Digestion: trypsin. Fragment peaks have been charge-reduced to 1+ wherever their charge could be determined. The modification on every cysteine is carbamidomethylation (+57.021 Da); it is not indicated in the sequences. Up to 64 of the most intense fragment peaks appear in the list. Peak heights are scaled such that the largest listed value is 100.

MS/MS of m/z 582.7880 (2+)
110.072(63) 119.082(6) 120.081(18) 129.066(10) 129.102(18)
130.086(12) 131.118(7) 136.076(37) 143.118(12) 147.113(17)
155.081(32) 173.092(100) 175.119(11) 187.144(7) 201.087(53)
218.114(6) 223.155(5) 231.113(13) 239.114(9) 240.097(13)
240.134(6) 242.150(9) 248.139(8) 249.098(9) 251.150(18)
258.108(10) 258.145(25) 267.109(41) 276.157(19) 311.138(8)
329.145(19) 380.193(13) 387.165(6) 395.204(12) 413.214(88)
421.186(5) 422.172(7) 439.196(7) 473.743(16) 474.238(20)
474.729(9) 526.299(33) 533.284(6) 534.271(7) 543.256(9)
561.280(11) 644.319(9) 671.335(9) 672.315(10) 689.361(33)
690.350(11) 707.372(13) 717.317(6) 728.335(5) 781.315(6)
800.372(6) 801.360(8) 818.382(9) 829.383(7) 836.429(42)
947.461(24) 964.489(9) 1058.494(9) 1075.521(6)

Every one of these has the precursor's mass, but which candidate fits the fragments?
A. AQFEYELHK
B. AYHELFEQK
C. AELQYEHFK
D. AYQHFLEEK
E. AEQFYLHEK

E fits best. Matches among the b and y ions: 3 for A, 1 for B, 3 for C, 2 for D and 9 for E.

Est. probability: 99%
Assignments:
147.11	y1
276.16	y2
413.21	y3
526.30	y4
689.36	y5
836.43	y6
964.49	y7
201.09	b2
329.15	b3
129.10	y1-H2O
130.09	y1-NH3
258.15	y2-H2O
395.20	y3-H2O
947.46	y7-NH3
473.74	y7-H2O++
474.24	y7-NH3++
1075.52	y8-H2O
311.14	b3-H2O
173.09	a2
223.16	int(LH-CO)
239.11	int(HE-CO)
240.10	int(EQ-H2O)
249.10	int(HE-H2O)
251.15	int(LH)
258.11	int(EQ)
267.11	int(HE)
380.19	int(LHE)
439.20	int(QFY)
543.26	int(YLHE)
561.28	int(FYLH)
110.07	imm(H)
120.08	imm(F)
136.08	imm(Y)